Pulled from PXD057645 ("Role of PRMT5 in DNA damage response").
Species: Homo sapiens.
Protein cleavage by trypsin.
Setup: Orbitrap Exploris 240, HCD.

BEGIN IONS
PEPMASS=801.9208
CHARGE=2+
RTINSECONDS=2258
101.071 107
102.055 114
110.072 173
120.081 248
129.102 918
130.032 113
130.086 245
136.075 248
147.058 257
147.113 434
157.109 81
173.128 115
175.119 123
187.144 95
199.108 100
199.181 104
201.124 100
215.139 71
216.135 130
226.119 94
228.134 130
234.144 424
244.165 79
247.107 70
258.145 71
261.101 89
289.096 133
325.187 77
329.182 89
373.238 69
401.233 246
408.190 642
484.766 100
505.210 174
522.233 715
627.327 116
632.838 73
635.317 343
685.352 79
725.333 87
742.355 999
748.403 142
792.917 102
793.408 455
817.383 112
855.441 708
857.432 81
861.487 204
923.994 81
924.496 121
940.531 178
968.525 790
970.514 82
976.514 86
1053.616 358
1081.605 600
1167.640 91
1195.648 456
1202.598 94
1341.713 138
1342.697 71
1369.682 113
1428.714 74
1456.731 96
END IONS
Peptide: RIMPEDIIINC[+71.0371]SK [0.90]
Mods: propionamide on C11 | Precursor error: +0.1 ppm | Explained intensity: 77% | Bonds covered: 9 of 12 | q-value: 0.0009 | From protein: DNA topoisomerase 1 (TOP1, P11387) | Position in protein: 376-388 | Species: Homo sapiens | Order not fixed by the main ion series: R1-M3, P4-E5
Interpreted peaks: 102.055 = E immonium, 129.102 = y1-H2O, 130.086 = y1-NH3, 147.113 = y1, 216.135 = y2-H2O, 228.134 = int. IN, 234.144 = y2, 261.101 = int. NC[+71.0371]-CO, 289.096 = int. NC[+71.0371], 373.238 = a3, 401.233 = b3, 408.190 = y3, 484.766 = b8++, 505.210 = y4-NH3, 522.233 = y4, 627.327 = b5, 635.317 = y5, 685.352 = b11++, 725.333 = b6-NH3, 742.355 = b6, 748.403 = y6, 792.917 = prec-H2O++, 793.408 = prec-NH3++, 855.441 = b7, 861.487 = y7, 940.531 = a8, 968.525 = b8, 976.514 = y8, 1053.616 = a9, 1081.605 = b9, 1195.648 = b10, 1202.598 = y10, 1369.682 = b11, 1428.714 = y12-H2O, 1456.731 = b12